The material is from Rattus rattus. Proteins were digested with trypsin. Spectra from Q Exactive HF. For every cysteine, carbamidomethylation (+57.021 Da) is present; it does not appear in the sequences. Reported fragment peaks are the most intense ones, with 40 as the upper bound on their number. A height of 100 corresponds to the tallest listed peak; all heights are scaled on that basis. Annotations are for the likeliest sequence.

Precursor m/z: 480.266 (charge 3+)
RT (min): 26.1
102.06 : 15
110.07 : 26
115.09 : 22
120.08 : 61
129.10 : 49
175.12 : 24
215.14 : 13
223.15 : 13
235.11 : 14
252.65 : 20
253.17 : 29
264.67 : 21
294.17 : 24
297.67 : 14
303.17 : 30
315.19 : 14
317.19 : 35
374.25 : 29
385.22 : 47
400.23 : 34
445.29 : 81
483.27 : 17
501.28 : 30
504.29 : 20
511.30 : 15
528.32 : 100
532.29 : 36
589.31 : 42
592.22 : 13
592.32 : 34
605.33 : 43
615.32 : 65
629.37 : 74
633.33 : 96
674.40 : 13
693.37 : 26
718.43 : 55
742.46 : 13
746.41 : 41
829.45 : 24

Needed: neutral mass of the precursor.
With 1.00728 as the proton mass, (m/z − 1.00728) × 3 = 1437.776 Da.

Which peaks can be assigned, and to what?
y3 +ARK (374.25); y4 +A (445.29); y4^2+ (223.15); y5 +M[+15.9949] (592.32); y6 +T (693.37); b3 +LRD (385.22); b4 +F (532.29); b5 +T (633.33); b6 +L (746.41); y1-H2O (129.10); y5-CH4SO (528.32); y6-CH4SO (629.37); b2-NH3 (253.17); b5-H2O (615.32); b7-H2O (829.45); a4 (504.29); a5 (605.33); a6 (718.43); internal-TL (215.14); imm(F) (120.08)

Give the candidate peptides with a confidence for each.
LRDFTLTM[+15.9949]AARK, 0.99

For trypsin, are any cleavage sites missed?
Number missed: 2, directly after R2 and R11.

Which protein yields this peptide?
Olfactomedin-like protein 3 (Olfml3, B0BNI5, Rattus norvegicus), residues 186 to 197.